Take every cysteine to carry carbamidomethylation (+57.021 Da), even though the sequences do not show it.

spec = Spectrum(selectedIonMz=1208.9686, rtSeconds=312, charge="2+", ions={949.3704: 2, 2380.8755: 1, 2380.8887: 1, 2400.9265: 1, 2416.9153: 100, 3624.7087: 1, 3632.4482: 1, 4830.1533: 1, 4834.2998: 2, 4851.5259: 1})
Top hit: GSYGSGGSSYGSGGGSYGSGGGGGGHGSY [toss-up, 60%]
Neutral mass: 2415.923 Da
Fragment matches:
y12 949.3704
p 2416.9153

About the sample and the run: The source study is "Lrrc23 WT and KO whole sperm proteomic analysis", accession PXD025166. Sample source (organism): Mus musculus. Sample details: material: sperm; genotype: Lrrc23 knockout; extract: urea lysate, trypsin digest. The enzyme used for digestion was trypsin. What were the spectra measured on? timsTOF Pro.